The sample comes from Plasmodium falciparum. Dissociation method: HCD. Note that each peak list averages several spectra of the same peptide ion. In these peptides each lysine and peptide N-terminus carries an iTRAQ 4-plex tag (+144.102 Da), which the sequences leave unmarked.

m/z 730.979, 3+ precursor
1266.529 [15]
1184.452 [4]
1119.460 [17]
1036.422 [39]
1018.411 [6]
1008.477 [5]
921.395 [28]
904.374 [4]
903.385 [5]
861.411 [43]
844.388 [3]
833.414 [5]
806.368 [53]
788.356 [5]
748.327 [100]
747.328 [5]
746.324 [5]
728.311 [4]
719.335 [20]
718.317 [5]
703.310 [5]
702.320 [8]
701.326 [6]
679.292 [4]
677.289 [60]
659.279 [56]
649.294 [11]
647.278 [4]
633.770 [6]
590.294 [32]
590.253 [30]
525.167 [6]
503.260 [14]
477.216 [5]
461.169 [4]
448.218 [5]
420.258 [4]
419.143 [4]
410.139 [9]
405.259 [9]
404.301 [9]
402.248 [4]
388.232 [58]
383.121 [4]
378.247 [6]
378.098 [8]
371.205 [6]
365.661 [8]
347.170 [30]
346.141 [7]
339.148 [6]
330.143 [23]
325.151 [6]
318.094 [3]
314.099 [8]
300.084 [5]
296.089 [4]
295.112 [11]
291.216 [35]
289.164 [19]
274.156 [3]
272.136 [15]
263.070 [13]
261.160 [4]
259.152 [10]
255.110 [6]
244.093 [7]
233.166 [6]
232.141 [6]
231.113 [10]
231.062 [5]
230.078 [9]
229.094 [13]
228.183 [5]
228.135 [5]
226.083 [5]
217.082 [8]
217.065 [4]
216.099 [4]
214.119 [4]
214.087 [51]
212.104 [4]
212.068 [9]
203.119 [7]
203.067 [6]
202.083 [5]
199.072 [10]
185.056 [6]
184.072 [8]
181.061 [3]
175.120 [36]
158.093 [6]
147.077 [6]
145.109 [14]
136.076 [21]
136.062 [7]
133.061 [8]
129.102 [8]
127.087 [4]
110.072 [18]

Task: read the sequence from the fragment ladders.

Precursor m/z = 730.979, charge = 3+, neutral mass = 2189.915 Da.

y-ion ladder, read starting at the C-terminus, from H2O plus a proton (19.018):
y1 175.120: +156.102 = R
y2 289.164: +114.044 = N
y3 388.232: +99.068 = V
y4 503.260: +115.028 = D
y5 590.294: +87.034 = S
y6 719.335: +129.041 = E
y7 806.368: +87.033 = S
y8 921.395: +115.027 = D
y9 1036.422: +115.027 = D
Remaining mass between the last y ion and MH+: 1154.50 = a gap (residues unknown)

b series read N-terminus first; origin at a proton (1.007):
b1 232.141: +231.134 = S with the terminal +144.10
b2 347.170: +115.029 = D
b4 590.253: +243.083 = tentatively D + Q, or E + N, or G + W, order unknown
b5 677.289: +87.036 = S
b6 748.327: +71.038 = A
b7 861.411: +113.084 = L/I
b8 1008.477: +147.066 = F

Across the two ladders, b 1008.477 to the complement of y 1036.422: 147.03 = M(+15.99)

Partial sequence: SD{243.083}SALFM(+15.99)DDSESDVNR. L is written for L/I.

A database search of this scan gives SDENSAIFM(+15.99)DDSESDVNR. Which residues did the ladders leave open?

- EN: calculated 243.086, observed 243.083
The peptide's calculated mass is 2189.914 Da.

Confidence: confident
Peaks accounted for: y(1) at 175.120, y(2) at 289.164, y(3) at 388.232, y(4) at 503.260, y(5) at 590.294, y(6) at 719.335, y(7) at 806.368, y(8) at 921.395, y(9) at 1036.422, b(1) at 232.141, b(2) at 347.170, b(4) at 590.253, b(5) at 677.289, b(6) at 748.327, b(7) at 861.411, b(8) at 1008.477, y(1)-NH3 at 158.093, y(2)-NH3 at 272.136, y(3)-NH3 at 371.205, y(6)-H2O at 701.326, y(7)-H2O at 788.356, y(8)-H2O at 903.385, y(8)-NH3 at 904.374, y(9)-H2O at 1018.411, y(10)-CH4SO at 1119.460, y(11)-CH4SO at 1266.529, b(5)-H2O at 659.279, b(7)-NH3 at 844.388, a(3) at 448.218, a(5) at 649.294, a(7) at 833.414, internal-NS-H2O at 184.072, internal-DS-H2O at 185.056, internal-SE-H2O at 199.072, internal-NS at 202.083, internal-DS at 203.067, internal-VN at 214.119, internal-EN-CO at 216.099, internal-SE at 217.082, internal-EN-H2O at 226.083, internal-DD at 231.062, internal-IF-CO at 233.166, internal-EN at 244.093, internal-IF at 261.160, internal-M(+15.99)D at 263.070, internal-FM(+15.99) at 295.112, internal-DDS-H2O at 300.084, internal-DDS at 318.094, internal-M(+15.99)DD at 378.098, internal-FM(+15.99)D at 410.139, internal-DSES at 419.143, internal-FM(+15.99)DD at 525.167, tag ion at 145.109